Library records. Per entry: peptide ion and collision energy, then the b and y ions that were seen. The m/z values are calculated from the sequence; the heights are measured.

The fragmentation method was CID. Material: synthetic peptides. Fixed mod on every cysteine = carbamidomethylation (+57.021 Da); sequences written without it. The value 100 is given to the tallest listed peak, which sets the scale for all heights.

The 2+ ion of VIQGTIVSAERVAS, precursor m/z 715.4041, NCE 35
213.1598	1	b2
276.1554	1	y3
341.2183	3	b3
360.1878	1	y7²⁺
398.2398	1	b4
432.2565	7	y4
466.2640	1	y9²⁺
499.2875	4	b5
545.2986	1	y11²⁺
561.2991	9	y5
577.8300	43	b11²⁺
609.3279	13	y12²⁺
612.3715	11	b6
627.3643	38	b12²⁺
632.3362	9	y6
662.8828	100	b13²⁺
719.3682	2	y7
798.4720	4	b8
818.4366	23	y8
869.5091	3	b9
931.5208	9	y9
998.5517	5	b10
1032.5684	2	y10
1089.5898	8	y11
1154.6528	9	b11
1217.6484	3	y12
1253.7212	7	b12
1324.7583	1	b13

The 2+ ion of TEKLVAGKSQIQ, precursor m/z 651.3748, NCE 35
231.0975	2	b2
260.1605	10	y2
350.2054	1	b7²⁺
359.1925	11	b3
366.2060	1	y7²⁺
388.2191	2	y3
414.2529	1	b8²⁺
472.2766	43	b4
472.2822	43	y9²⁺
475.2511	8	y4
521.7982	5	b10²⁺
536.3297	46	y10²⁺
571.3450	52	b5
578.3402	48	b11²⁺
600.8510	2	y11²⁺
603.3461	10	y5
642.3821	100	b6
660.3675	31	y6
699.4036	8	b7
731.4046	70	y7
827.4985	14	b8
830.4730	62	y8
914.5306	2	b9
943.5571	32	y9
1042.5891	9	b10
1071.6521	3	y10
1155.6732	26	b11
1200.6947	1	y11

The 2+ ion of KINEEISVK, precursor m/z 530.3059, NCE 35
242.1863	7	b2
243.1396	1	b4²⁺
246.1812	6	y2
288.1736	1	y5²⁺
333.2133	15	y3
356.2292	1	b3
407.7189	2	b7²⁺
409.7163	1	y7²⁺
446.2973	31	y4
457.2531	2	b8²⁺
466.2584	4	y8²⁺
485.2718	6	b4
575.3399	18	y5
614.3144	12	b5
704.3825	12	y6
727.3985	12	b6
814.4305	15	b7
818.4254	100	y7
913.4989	34	b8
931.5095	78	y8

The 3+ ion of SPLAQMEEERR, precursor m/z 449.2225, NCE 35
166.1137	3	y2²⁺
175.1190	2	y1
185.0921	8	b2
230.6350	4	y3²⁺
295.1562	3	y4²⁺
298.1761	6	b3
331.2201	3	y2
359.6776	2	y5²⁺
369.2133	4	b4
425.1978	8	y6²⁺
460.2627	2	y3
489.2271	20	y7²⁺
497.2718	1	b5
524.7457	50	y8²⁺
581.2877	100	y9²⁺
586.2742	2	b10²⁺
589.3052	1	y4
628.3123	1	b6
629.8141	10	y10²⁺
718.3478	1	y5
757.3549	1	b7
849.3883	1	y6
886.3975	1	b8
1015.4401	1	b9
1048.4840	1	y8

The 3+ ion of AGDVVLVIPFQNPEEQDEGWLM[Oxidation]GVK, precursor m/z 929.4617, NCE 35
282.1647	1	y5²⁺
303.2027	1	y3
343.1612	1	b4
375.2044	1	y6²⁺
442.2296	2	b5
450.2381	1	y4
468.2364	1	y8²⁺
555.3137	5	b6
563.3221	1	y5
589.7792	1	y10²⁺
654.3005	16	y11²⁺
654.3821	16	b7
749.4014	4	y6
767.3481	29	y13²⁺
767.4662	29	b8
806.4229	2	y7
824.3696	4	y14²⁺
864.5189	2	b9
888.3989	1	y15²⁺
935.4655	1	y8
961.9331	1	y16²⁺
1010.4595	100	y17²⁺
1011.5873	28	b10
1050.4924	2	y9
1067.0015	48	y18²⁺
1116.5358	4	y19²⁺
1139.6459	2	b11
1173.0778	7	y20²⁺
1178.5510	1	y10
1222.6119	1	y21²⁺
1253.6888	1	b12
1272.1461	2	y22²⁺
1307.5936	1	y11
1329.6597	2	y23²⁺
1350.7416	1	b13
1436.6362	1	y12
1479.7842	1	b14
1533.6890	1	y13
1608.8268	1	b15
1647.7319	1	y14
1736.8854	1	b16